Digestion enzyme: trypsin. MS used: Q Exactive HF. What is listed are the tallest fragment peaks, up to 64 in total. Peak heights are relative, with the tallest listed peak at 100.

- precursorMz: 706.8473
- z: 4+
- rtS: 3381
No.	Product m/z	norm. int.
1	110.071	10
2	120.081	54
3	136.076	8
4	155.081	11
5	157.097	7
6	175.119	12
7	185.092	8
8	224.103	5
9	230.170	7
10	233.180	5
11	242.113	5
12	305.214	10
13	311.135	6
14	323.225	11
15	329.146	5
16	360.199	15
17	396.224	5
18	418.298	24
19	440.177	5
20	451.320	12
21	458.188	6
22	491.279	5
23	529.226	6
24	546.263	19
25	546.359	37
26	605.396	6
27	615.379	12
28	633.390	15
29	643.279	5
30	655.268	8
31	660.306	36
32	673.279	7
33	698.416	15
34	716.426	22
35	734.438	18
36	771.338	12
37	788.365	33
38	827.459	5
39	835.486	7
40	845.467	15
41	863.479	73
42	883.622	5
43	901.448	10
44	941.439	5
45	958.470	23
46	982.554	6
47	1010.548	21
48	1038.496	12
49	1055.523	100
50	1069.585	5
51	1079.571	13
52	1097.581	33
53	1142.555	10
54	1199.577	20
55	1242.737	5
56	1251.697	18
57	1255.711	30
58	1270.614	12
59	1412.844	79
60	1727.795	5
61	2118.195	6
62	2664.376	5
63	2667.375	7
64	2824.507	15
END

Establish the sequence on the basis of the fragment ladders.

The precursor ion (m/z 706.8473, charge 4+) has a neutral mass of 2823.360 Da.

y ions, from the C-terminus, starting at water plus a proton (19.018):
y1 175.119: +156.101 = R
y3 360.199: +185.080 = tentatively A + N, or G + Q, order unknown
y? 546.263: +186.064 = tentatively W, or A + D, or E + G, order unknown
y? 660.306: +114.043 = N
y? 788.365: +128.059 = Q
y? 901.448: +113.083 = L/I
y? 958.470: +57.022 = G
y? 1055.523: +97.053 = P
y? 1142.555: +87.032 = S
y? 1199.577: +57.022 = G
y? 1270.614: +71.037 = A
y? 1727.795: +457.181 = a stretch that the mass alone does not identify
Gap between the last y ion and the whole peptide (MH+): 1096.57 = a stretch that the mass alone does not identify

b ladder, read from the N-terminal end, beginning with a proton (1.007):
b1 418.298: +417.291 = L/I with the terminal +304.21
b2 546.359: +128.061 = Q
b3 633.390: +87.031 = S
b4 734.438: +101.048 = T
b5 863.479: +129.041 = E
b6 1010.548: +147.069 = F
b7 1097.581: +87.033 = S

Together the steps give (+304.21)-LQSTEFS{457.181}AGSPGLQN{186.064}{185.080}R, with each open stretch written as its mass. Any L could be I.

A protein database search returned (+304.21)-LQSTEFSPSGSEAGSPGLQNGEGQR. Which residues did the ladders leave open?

PSGSE weighs 457.181, for the gap of 457.181.
GE weighs 186.064, for the gap of 186.064.
GQ weighs 185.080, for the gap of 185.080.
Peptide mass: 2823.360 Da (calculated).

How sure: 0.99
Peak assignments: y10 (1055.523), b5 (863.479), Imm-F (120.081), b2 (546.359), y6 (660.306), y7 (788.365), b7 (1097.581), b1 (418.298), y9 (958.470), b4-18 (716.426), b6 (1010.548), y12 (1199.577), y5 (546.263), b4 (734.438), b5-18 (845.467), b3 (633.390), y3 (360.199), b7-18 (1079.571), y7-17 (771.338), y10-17 (1038.496), y13 (1270.614), y1 (175.119), b3-18 (615.379), int(PG) (155.081), y8 (901.448), y11 (1142.555), whole tag (305.214), int(SP) (185.092), int(SP-28) (157.097), a5 (835.486), int(PSGSE) (458.188), a3 (605.396), a6 (982.554), int(PSGSEA) (529.226), y18 (1727.795), int(PSG-18) (224.103), y9-17 (941.439), int(PSG) (242.113), int(PGLQ) (396.224), a7 (1069.585), int(SPSG) (329.146), y6-17 (643.279)